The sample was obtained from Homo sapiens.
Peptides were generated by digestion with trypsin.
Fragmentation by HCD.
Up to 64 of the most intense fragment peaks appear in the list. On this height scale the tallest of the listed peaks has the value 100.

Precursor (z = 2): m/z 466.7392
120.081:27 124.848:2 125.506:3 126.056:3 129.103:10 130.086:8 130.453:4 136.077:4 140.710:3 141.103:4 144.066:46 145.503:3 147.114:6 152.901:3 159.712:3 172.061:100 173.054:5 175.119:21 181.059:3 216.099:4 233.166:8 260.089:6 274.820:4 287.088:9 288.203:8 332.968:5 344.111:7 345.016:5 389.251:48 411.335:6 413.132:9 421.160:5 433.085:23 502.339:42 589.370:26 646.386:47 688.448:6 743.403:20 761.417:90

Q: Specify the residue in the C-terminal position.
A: R (arginine).

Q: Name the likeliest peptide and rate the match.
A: (+42.01)-EDGSLTIR, very strong, 99%

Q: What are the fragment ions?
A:
ion	m/z
b1	172.061
y7	761.417
y3	389.251
y6	646.386
a1	144.066
y4	502.339
y5	589.370
y1	175.119
y7-H2O	743.403
b4-H2O	413.132
b2	287.088
y2	288.203
b3	344.111
DGS internal	260.089
DG internal	173.054